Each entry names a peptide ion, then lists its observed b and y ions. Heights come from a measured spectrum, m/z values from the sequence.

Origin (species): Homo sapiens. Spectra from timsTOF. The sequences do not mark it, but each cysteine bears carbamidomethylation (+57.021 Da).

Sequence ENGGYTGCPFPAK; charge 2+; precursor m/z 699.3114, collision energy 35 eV
[
462.271,1000 <y4>
559.324,920 <y5>
1154.530,761 <y11>
1040.487,705 <y9>
776.376,682 <y7>
719.354,625 <y6>
679.268,614 <b7>
315.203,545 <y3>
877.424,409 <y8>
1097.508,295 <y10>
]

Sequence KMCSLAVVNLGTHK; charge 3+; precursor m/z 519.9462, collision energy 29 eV
[
384.722,1000 <y7 2+>
620.289,675 <b5>
669.368,605 <y6>
867.505,599 <y8>
790.395,535 <b7>
1003.506,503 <b9>
938.542,490 <y9>
442.241,465 <y4>
768.436,439 <y7>
555.325,420 <y5>
507.205,395 <b4>
889.463,312 <b8>
691.327,287 <b6>
]

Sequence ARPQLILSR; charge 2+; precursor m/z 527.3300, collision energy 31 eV
[
826.515,1000 <y7>
453.257,460 <b4>
679.425,444 <b6>
566.341,409 <b5>
729.462,308 <y6>
375.235,293 <y3>
601.403,278 <y5>
792.509,217 <b7>
879.541,177 <b8>
488.319,136 <y4>
]

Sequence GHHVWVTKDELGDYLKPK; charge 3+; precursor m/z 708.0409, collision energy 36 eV
[
703.880,1000 <y12 2+>
820.456,743 <y7>
680.344,736 <b12 2+>
753.414,618 <y13 2+>
895.988,611 <y15 2+>
737.857,576 <b13 2+>
964.517,569 <y16 2+>
332.147,549 <b3>
595.291,507 <b10 2+>
846.454,479 <y14 2+>
431.215,465 <b4>
1305.705,465 <y11>
195.088,444 <b2>
933.540,431 <y8>
817.410,424 <b7>
648.408,410 <y5>
244.166,403 <y2>
617.294,396 <b5>
819.389,333 <b14 2+>
945.505,299 <b8>
1177.610,292 <y10>
1062.583,285 <y9>
716.363,271 <b6>
589.309,257 <y10 2+>
763.435,257 <y6>
1474.707,181 <b13>
1189.575,62 <b10>
]

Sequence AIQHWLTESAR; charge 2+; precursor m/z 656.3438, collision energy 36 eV
[
676.362,1000 <y6>
862.442,897 <y7>
1127.559,692 <y9>
563.278,667 <y5>
636.325,487 <b5>
462.231,410 <y4>
999.501,402 <y8>
333.188,308 <y3>
]

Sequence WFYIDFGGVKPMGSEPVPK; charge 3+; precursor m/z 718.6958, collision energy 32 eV
[
715.379,1000 <y14 2+>
984.500,991 <y18 2+>
641.845,772 <y13 2+>
244.166,763 <y2>
497.218,737 <b3>
910.966,649 <y17 2+>
334.155,614 <b2>
829.435,579 <y16 2+>
656.361,570 <y6>
1069.571,526 <y10>
941.476,500 <y9>
872.398,404 <b6>
857.900,395 <b15 2+>
721.352,368 <b12 2+>
440.287,342 <y4>
713.383,307 <y7>
772.893,96 <y15 2+>
]

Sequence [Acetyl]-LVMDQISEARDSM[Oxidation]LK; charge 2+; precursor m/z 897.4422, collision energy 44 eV
[
629.296,1000 <b5>
1052.504,851 <y9>
836.429,655 <y7>
742.380,649 <b6>
1165.588,631 <y10>
1300.620,423 <b11>
965.472,405 <y8>
1029.492,274 <b9>
765.392,208 <y6>
]

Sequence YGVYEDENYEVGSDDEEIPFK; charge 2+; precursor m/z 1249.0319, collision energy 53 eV
[
391.234,1000 <y3>
633.361,720 <y5>
856.336,645 <b7>
1136.511,602 <y10>
294.181,495 <y2>
320.160,430 <b3>
1133.442,290 <b9>
1361.553,269 <b11>
970.379,118 <b8>
]

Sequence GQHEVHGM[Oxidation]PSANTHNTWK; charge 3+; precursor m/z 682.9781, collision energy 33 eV
[
373.172,1000 <b7 2+>
685.342,894 <y5>
548.283,861 <y4>
344.662,820 <b6 2+>
680.309,738 <y12 2+>
681.796,729 <b13 2+>
745.338,729 <b7>
750.326,697 <b14 2+>
538.733,639 <b10 2+>
748.839,639 <y13 2+>
551.257,631 <b5>
931.424,606 <y16 2+>
574.251,598 <b11 2+>
452.189,475 <b4>
798.373,426 <y14 2+>
434.240,402 <y3>
343.174,344 <y5 2+>
900.432,312 <y7>
688.316,295 <b6>
862.894,213 <y15 2+>
]

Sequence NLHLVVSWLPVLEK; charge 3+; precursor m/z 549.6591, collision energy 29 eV
[
442.766,1000 <y7 2+>
585.361,627 <y5>
949.525,452 <b8>
577.346,429 <b5>
763.446,412 <b7>
365.193,401 <b3>
676.414,345 <b6>
585.350,322 <y10 2+>
389.239,305 <y3>
478.277,249 <b4>
698.445,130 <y6>
]

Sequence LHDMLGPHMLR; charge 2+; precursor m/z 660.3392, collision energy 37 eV
[
667.323,1000 <b6>
497.218,962 <b4>
653.355,947 <y5>
1069.528,735 <y9>
710.377,667 <y6>
556.302,651 <y4>
366.177,614 <b3>
288.203,492 <y2>
1206.587,462 <y10>
610.302,432 <b5>
251.150,364 <b2>
954.501,295 <y8>
823.461,182 <y7>
901.435,76 <b8>
]